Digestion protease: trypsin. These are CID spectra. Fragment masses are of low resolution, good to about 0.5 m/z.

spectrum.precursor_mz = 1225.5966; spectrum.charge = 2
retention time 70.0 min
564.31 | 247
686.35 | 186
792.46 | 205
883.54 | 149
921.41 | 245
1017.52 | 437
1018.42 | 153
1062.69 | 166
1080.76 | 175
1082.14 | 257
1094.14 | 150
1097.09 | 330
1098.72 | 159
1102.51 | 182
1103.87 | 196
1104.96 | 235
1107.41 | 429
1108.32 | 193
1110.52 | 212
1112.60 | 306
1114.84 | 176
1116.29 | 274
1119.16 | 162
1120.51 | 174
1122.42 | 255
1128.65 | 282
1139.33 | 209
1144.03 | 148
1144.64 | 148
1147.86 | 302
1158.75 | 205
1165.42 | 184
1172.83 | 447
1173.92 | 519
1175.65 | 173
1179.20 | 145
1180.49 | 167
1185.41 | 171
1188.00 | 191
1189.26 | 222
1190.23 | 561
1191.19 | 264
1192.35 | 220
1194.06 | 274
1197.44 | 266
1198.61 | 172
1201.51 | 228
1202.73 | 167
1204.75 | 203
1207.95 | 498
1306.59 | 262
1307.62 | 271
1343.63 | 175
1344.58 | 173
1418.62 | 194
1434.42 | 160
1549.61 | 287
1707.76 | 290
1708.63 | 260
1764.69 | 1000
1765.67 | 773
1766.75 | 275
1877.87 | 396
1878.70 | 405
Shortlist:
1. LLC[Carbamidomethyl]SVIGGTDQAQWED[Carbamidomethyl]ITGTTK, 0.20
2. LLC[Carbamidomethyl]SVIGGTDQAQWEDITGTTK[Carbamidomethyl], 0.10
The doubt is over which residue is modified.
Peak assignments, taking the likeliest candidate: 686.35 -> b6; 792.46 -> y7; 921.41 -> y8; 1107.41 -> y9; 1108.32 -> y9 M+1; 1112.60 -> y20++; 1144.64 -> b11; 1197.44 -> b12-H2O; 1198.61 -> b12-H2O M+1; 1306.59 -> y11; 1307.62 -> y11 M+1; 1343.63 -> b13; 1344.58 -> b13 M+1; 1549.61 -> y13; 1707.76 -> y15; 1708.63 -> y15 M+1; 1764.69 -> y16; 1765.67 -> y16 M+1; 1877.87 -> y17; 1878.70 -> y17 M+1